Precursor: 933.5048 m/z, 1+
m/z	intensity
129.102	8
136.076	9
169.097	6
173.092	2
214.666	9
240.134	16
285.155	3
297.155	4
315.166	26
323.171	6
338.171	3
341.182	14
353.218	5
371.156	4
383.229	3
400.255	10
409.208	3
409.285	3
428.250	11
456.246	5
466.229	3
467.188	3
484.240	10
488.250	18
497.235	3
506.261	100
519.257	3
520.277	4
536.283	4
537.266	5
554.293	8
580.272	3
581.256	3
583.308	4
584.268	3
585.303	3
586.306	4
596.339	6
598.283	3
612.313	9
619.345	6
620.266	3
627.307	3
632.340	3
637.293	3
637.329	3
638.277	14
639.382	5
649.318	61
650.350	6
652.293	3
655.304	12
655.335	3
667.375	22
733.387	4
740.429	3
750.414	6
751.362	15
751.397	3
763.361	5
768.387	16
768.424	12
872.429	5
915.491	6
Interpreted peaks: y3 +ATF (338.17) | y4 +A (409.21) | y5 +P (506.26) | y6 +L (619.35) | y7 +N (733.39) | b3 +ISN (315.17) | b4 +L (428.25) | b6 +PA (596.34) | b7 +A (667.38) | b8 +T (768.42) | y5-18 (488.25) | b7-17 (650.35) | b8-18 (750.41) | b8-17 (751.40) | a4 (400.26) | a7 (639.38) | a8 (740.43) | prec-18 (915.49) | internal PA (169.10) | internal AT (173.09) | internal PAA (240.13) | internal PAAT (341.18) | internal LPAA (353.22)
Putative peptide: ISNLPAATF - near certain
Modifications: none | Calculated monoisotopic mass: 932.4967 Da | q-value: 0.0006 | Protein match: UDP-galactose translocator (SLC35A2, P78381) | Position in protein: 133-141 | Precursor neutral mass: 932.498 Da

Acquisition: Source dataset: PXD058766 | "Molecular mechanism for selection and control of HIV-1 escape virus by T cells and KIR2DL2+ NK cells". The study covers Homo sapiens and Human immunodeficiency virus 1. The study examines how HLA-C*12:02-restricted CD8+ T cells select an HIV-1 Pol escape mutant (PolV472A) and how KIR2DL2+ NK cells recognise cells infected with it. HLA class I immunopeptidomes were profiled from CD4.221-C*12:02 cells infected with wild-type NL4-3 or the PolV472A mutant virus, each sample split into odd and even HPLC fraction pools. Conditions of this sample: strain: CD4.221-C*12:02; material: B lymphoblastoid cells; treatment: HIV-1 NL4-3 PolV472A infection; genotype: virus Pol V472A mutant; time: 3 days post infection; extract: HLA class I peptides (W6/32 immunoprecipitation); fraction: odd fraction pool. The spectra come from peptides that were not subjected to protease digestion. The spectra were recorded on Q Exactive HF.